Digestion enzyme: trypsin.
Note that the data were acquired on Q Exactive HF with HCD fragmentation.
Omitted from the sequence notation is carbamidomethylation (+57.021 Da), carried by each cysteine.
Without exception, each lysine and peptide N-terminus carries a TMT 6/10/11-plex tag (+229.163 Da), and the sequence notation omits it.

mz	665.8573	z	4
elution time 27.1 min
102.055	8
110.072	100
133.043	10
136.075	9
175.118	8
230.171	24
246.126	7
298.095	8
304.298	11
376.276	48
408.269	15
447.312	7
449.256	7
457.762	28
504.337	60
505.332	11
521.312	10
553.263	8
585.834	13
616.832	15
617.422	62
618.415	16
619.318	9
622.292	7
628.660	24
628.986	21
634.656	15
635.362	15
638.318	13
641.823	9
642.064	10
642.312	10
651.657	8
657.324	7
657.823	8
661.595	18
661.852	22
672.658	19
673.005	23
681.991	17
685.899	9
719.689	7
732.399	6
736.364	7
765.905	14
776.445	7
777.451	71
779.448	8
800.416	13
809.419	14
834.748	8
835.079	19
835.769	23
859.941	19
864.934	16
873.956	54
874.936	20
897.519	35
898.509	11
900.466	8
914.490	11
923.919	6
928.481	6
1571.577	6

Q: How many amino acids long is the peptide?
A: Residue count: 16.

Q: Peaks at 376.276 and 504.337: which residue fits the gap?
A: The distance between the peaks is 128.061, which fits the residue mass of glutamine (Q), 128.059.

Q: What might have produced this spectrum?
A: EVKPEEVTCSEHCLQK [0.99]

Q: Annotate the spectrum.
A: H immonium 110.072, y4 777.451, y3 617.422, y2 504.337, b11++ 873.956, y1 376.276, y5++ 457.762, cleaved tag 230.171, b12+++ 628.660, parent-NH3++++ 661.595, b13+++ 681.991, b11-H2O++ 864.934, b3++ 408.269, b7++ 635.362, b9++ 765.905, b10++ 809.419, b10-H2O++ 800.416, b6++ 585.834, y5 914.490, b5++ 521.312, C(cam) immonium 133.043, b8++ 685.899, E immonium 102.055, internal HC 298.095, b14+++ 719.689

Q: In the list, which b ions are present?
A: b3, b5, b6, b7, b8, b9, b10, b11, b12, b13 and b14.